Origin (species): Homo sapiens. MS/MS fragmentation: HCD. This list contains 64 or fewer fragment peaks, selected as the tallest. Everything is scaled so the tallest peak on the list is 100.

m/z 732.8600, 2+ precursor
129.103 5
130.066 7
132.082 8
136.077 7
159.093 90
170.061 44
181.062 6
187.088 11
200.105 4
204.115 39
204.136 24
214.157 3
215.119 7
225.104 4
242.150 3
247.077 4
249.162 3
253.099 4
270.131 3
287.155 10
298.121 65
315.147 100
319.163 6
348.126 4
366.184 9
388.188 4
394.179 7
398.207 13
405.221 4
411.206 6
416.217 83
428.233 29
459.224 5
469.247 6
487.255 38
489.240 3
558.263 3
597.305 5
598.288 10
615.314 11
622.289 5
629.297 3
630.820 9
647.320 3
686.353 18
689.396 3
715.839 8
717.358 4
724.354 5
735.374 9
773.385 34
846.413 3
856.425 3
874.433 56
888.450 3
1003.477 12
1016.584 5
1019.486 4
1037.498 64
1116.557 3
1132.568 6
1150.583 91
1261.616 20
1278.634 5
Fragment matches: y1-H2O at 129.10, Y immonium at 136.08, W immonium at 159.09, internal AQ at 200.11, y2 at 204.14, internal QL-CO at 214.16, internal QL at 242.15, a2 at 287.16, b2-NH3 at 298.12, b2 at 315.15, y3 at 319.16, internal TSAQ at 388.19, y4-H2O at 398.21, b3-NH3 at 411.21, y4 at 416.22, b3 at 428.23, y5-H2O at 469.25, y5 at 487.26, y6-H2O at 597.31, y6-NH3 at 598.29, y6 at 615.31, y12-H2O^2+ at 630.82, y7 at 686.35, prec-NH3^2+ at 724.35, y8 at 773.39, y9-H2O at 856.43, y9 at 874.43, y10-H2O at 1019.49, y10 at 1037.50, y11-H2O at 1132.57, y11 at 1150.58, y12-NH3 at 1261.62, y12 at 1278.63
Proposed sequence: WQLYTSAQAPDGK [very likely]
Mods: none
Mass error: +0.7 ppm
Intensity explained: 78%
From protein: Noelin-2 (OLFM2, O95897)
Taxon: Homo sapiens
Observed mass: 1463.705 Da
Order not shown by the fragments: G12-K13